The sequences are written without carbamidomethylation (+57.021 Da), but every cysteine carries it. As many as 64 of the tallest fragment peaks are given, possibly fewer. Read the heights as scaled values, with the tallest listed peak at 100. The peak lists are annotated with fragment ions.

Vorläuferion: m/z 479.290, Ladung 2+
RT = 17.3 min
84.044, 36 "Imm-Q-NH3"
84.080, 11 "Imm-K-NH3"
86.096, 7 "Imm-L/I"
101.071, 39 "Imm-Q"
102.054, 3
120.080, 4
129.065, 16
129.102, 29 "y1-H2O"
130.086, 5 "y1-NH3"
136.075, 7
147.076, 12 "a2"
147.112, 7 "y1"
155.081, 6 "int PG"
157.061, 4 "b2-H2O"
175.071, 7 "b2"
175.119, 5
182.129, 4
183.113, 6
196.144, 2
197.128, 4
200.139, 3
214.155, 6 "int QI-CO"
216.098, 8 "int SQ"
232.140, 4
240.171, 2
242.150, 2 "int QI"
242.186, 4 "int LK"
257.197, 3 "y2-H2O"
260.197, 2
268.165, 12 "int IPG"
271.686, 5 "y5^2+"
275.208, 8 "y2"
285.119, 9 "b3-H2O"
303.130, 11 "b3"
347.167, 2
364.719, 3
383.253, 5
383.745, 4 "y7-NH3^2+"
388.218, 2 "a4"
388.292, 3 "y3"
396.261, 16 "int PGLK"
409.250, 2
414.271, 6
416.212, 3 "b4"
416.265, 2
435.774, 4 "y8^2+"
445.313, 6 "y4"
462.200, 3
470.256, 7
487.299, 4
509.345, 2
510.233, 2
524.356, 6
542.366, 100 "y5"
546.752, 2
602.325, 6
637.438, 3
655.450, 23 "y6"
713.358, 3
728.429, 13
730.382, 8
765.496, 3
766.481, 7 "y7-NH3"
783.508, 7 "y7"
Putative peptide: SSQIPGLKK - secure, 99%
Modified residues: none
Molecular formula: C42H76N12O13
Theoretical neutral mass: 956.5655 Da
Cleavages seen: 8 of 8
Source protein: Inactive ATP-dependent zinc metalloprotease FTSHI 3 (KIW84_011624, A0A9D5BFE7)
Position in protein: 251-259
Measured neutral mass: 956.565 Da
Order not fixed by the main ion series: none

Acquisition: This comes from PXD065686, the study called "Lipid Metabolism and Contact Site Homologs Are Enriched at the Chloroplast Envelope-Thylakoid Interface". The biological material was derived from Lathyrus oleraceus. Sample details: material: chloroplast membrane fraction; extract: sucrose gradient membrane fraction, in-gel tryptic digest. Proteolytic enzyme: trypsin. For these measurements the instrument was Orbitrap Eclipse.